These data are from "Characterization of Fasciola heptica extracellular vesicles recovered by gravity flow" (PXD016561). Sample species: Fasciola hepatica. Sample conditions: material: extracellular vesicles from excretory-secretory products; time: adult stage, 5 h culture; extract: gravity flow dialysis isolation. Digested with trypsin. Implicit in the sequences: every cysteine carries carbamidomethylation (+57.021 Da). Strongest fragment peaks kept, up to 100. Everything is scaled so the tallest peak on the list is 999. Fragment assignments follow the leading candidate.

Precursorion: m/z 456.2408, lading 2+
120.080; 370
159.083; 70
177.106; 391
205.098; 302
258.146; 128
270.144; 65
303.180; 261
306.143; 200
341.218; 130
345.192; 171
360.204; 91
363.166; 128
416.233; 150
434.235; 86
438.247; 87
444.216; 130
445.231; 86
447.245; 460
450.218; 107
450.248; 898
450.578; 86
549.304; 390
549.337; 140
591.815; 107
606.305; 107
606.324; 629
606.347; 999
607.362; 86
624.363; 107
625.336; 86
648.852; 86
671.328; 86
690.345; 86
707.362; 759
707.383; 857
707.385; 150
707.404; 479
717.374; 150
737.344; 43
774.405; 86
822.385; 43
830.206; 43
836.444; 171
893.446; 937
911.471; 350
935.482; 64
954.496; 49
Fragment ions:
immonium F	120.080
a2	177.106
b2	205.098
int(TGV)	258.146
y2	303.180
b3	306.143
y6-H2O 2+	345.192
b4	363.166
b5-H2O	444.216
y3	450.248
y4	549.304
y5	606.347
y6-NH3	690.345
y6	707.383
y7-H2O	836.444
prec	911.471
Best match: GFTGVFQR - high, 98%
Mods: none
Calculated monoisotopic mass: 910.4661 Da
Matched intensity: 51%
Bond coverage: 5 of 7
Protein match: Phospholipase (D915_005996, A0A4E0R8H5)
Protein's organism: Fasciola hepatica
Observed mass: 910.467 Da